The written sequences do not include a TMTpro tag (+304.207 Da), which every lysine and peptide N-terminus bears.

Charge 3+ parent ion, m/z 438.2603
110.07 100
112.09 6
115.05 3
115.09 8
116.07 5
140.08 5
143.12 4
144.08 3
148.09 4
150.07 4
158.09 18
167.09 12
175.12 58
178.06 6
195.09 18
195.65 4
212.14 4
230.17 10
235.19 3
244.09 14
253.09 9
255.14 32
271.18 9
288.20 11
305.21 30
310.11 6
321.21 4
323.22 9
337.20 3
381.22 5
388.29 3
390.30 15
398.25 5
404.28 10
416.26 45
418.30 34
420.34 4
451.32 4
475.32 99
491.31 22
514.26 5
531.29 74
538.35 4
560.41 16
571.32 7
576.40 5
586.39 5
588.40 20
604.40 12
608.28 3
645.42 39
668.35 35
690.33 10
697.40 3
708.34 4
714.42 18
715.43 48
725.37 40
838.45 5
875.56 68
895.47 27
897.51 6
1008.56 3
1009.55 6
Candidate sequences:
  LGLGHN[+0.9840]QIR | firm
Formula: C51[13C]7H98N16[15N]2O16 | Precursor error: +0.5 ppm | Matched intensity: 68% | Cleavages seen: 8 of 8 | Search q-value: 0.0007 | Protein: Biglycan (Bgn, P28653) | Residues: 259-267 | Protein's organism: Mus musculus | Residues whose order the peaks leave open: none
Annotation:
110.07 100 Imm-H
112.09 6 Imm-R-NH3
115.05 3 ?
115.09 8 ?
116.07 5 ?
140.08 5 ?
143.12 4 ?
144.08 3 ?
148.09 4 ?
150.07 4 ?
158.09 18 y1-NH3
167.09 12 internal GH-CO
175.12 58 y1
178.06 6 ?
195.09 18 internal GH
195.65 4 ?
212.14 4 ?
230.17 10 ?
235.19 3 ?
244.09 14 internal N[+0.9840]Q
253.09 9 internal HN[+0.9840]
255.14 32 ?
271.18 9 y2-NH3
288.20 11 y2
305.21 30 tag ion
310.11 6 internal GHN[+0.9840]
321.21 4 ?
323.22 9 ?
337.20 3 ?
381.22 5 ?
388.29 3 ?
390.30 15 a1
398.25 5 y3-H2O
404.28 10 ?
416.26 45 y3
418.30 34 b1
420.34 4 ?
451.32 4 ?
475.32 99 b2
491.31 22 ?
514.26 5 y4-NH3
531.29 74 y4
538.35 4 ?
560.41 16 a3
571.32 7 ?
576.40 5 ?
586.39 5 ?
588.40 20 b3
604.40 12 ?
608.28 3 ?
645.42 39 b4
668.35 35 y5
690.33 10 ?
697.40 3 ?
708.34 4 y6-NH3
714.42 18 ?
715.43 48 ?
725.37 40 y6
838.45 5 y7
875.56 68 ?
895.47 27 y8
897.51 6 b6
1008.56 3 ?
1009.55 6 ?

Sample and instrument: Sample organism: Mus musculus. Sample details: strain: C57BL/6J; genotype: wild type; mixed in run: ages 6, 15, 24 and 30 months. The protease used was trypsin. The peptides were measured on Orbitrap Fusion Lumos.